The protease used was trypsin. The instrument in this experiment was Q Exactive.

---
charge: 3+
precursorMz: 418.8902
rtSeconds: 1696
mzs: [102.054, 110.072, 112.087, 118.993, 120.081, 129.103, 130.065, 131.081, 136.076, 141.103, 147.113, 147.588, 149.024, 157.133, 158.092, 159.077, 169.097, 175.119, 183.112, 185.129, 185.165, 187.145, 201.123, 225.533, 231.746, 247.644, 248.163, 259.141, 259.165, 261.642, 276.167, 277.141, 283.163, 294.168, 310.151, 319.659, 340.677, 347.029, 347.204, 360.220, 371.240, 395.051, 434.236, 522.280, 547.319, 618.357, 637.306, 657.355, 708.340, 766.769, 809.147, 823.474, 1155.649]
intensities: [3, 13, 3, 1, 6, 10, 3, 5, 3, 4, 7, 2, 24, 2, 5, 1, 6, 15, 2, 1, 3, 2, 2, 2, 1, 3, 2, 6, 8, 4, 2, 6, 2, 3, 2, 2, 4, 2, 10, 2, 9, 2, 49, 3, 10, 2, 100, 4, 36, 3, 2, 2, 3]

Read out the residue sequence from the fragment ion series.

Taking the precursor at m/z 418.8902 with its charge of 3+, we get a neutral mass of 1253.649 Da.

Reading the y ions from the C-terminus, with water plus a proton (19.018) as the start:
y1 175.119: +156.101 = R
y2 276.167: +101.048 = T
y3 347.204: +71.037 = A
y4 434.236: +87.032 = S
y5 547.319: +113.083 = L/I
y6 618.357: +71.038 = A
From the final y ion to the full peptide (MH+): 636.30 = a gap (residues unknown)

Beginning at a proton (1.007), read the b ions from the N-terminus:
b2 294.168: +293.161 = maybe H + R; order not shown
b4 522.280: +228.112 = maybe D + L/I, or E + V, or M + P; order not shown
b5 637.306: +115.026 = D
b6 708.340: +71.034 = A

That gives [293.161 Da][228.112 Da]DALSATR; these steps do not settle the rest. L = Leu or Ile.

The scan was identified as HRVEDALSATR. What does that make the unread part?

293.161 Da is HR, whose residues add up to 293.160.
228.112 Da is VE, whose residues add up to 228.111.
Whole peptide: calculated 1253.648 Da, measured 1253.649.

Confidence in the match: confident
What each peak is:
- y1, 175.119
- y2, 276.167
- y3, 347.204
- y4, 434.236
- y5, 547.319
- y6, 618.357
- b2, 294.168
- b2^2, 147.588
- b4, 522.280
- b4^2, 261.642
- b5, 637.306
- b6, 708.340
- y1-17, 158.092
- y2-17, 259.141
- b2-17, 277.141
- b5-18^2, 310.151
- internal-SA-28, 131.081
- internal-AL-28, 157.133
- internal-SA, 159.077
- internal-LS-18, 183.112
- internal-AL, 185.129
- internal-LS, 201.123
- E immonium, 102.054
- H immonium, 110.072
- R-17 immonium, 112.087